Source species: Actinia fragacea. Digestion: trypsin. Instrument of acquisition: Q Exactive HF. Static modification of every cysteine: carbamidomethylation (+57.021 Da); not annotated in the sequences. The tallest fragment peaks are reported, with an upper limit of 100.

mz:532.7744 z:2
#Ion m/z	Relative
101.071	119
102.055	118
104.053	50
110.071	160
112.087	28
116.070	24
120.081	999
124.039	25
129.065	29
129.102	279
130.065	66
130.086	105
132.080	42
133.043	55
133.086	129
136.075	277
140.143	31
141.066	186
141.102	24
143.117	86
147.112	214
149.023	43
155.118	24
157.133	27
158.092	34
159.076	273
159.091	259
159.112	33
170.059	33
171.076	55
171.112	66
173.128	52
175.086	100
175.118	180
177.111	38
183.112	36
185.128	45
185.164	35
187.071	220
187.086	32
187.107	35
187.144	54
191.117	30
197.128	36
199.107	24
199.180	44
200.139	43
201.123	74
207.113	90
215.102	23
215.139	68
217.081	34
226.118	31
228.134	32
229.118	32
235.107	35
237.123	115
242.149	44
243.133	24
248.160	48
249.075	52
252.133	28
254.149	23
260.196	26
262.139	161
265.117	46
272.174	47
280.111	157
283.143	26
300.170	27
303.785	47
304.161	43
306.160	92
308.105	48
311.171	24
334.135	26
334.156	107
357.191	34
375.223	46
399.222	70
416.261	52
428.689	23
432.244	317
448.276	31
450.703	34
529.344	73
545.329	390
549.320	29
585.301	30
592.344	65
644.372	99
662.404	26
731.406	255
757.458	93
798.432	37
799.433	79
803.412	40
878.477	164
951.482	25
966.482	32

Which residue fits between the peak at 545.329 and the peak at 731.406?
The spacing of 186.077 matches tryptophan (W), whose residue mass is 186.079.

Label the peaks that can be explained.
F immonium (120.081), y5 (545.329), y4 (432.244), y1-H2O (129.102), a2 (159.076), W immonium (159.091), y6 (731.406), b2 (187.071), y1 (147.112), y7 (878.477), y2 (262.139), E immonium (102.055), FW internal (334.156), y1-NH3 (130.086), FW-CO internal (306.160), LG-CO internal (143.117), LD-CO internal (201.123), LGLD internal (399.222), LG internal (171.112), WL-CO internal (272.174), y3 (375.223), b7 (803.412), WLG internal (357.191), LD internal (229.118), WL internal (300.170)

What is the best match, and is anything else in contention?
GEFWLGLDK
Confidence in the match: 0.99